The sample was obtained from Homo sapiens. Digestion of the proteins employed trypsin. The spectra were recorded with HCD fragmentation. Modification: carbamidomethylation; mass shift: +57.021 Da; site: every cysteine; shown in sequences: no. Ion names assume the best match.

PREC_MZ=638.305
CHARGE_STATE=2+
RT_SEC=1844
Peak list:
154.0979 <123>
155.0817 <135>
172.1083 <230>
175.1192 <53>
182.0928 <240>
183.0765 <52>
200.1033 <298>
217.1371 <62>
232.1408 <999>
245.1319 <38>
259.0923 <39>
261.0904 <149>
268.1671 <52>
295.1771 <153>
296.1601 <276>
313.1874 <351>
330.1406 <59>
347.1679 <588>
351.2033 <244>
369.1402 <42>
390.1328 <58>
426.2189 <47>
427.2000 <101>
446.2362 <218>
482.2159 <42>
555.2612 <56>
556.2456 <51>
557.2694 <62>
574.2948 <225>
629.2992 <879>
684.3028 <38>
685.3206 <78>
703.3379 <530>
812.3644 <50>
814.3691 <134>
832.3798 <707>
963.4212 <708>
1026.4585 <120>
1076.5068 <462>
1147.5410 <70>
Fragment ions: [(175.12, "y(1) +R"), (232.14, "y(2) +G"), (347.17, "y(3) +N[+0.9840]"), (446.24, "y(4) +V"), (574.29, "y(5) +Q"), (703.34, "y(6) +E"), (832.38, "y(7) +E"), (963.42, "y(8) +M"), (482.22, "y(8)++"), (1076.51, "y(9) +L"), (1147.54, "y(10) +A"), (200.10, "b(2) +QA"), (313.19, "b(3) +L"), (330.14, "y(3)-NH3"), (557.27, "y(5)-NH3"), (685.32, "y(6)-H2O"), (814.37, "y(7)-H2O"), (182.09, "b(2)-H2O"), (183.08, "b(2)-NH3"), (295.18, "b(3)-H2O"), (296.16, "b(3)-NH3"), (426.22, "b(4)-H2O"), (427.20, "b(4)-NH3"), (555.26, "b(5)-H2O"), (556.25, "b(5)-NH3"), (684.30, "b(6)-H2O"), (812.36, "b(7)-H2O"), (1026.46, "b(9)-H2O"), (172.11, "a(2)"), (629.30, "prec-H2O++"), (217.14, "internal LM-CO"), (245.13, "internal LM"), (259.09, "internal EE"), (261.09, "internal ME"), (390.13, "internal MEE")]
Proposed sequence: QALMEEQVN[+0.9840]GR [near certain]
Chemical formula: C51H86N16O20S
Monoisotopic mass: 1274.5925 Da
Intensity explained: 93%
Bond coverage: 10 of 10
Protein: Testis-specific protein TEX28 (TEX28, O15482)
Residues: 248-258
Species: Homo sapiens
Neutral mass: 1274.595 Da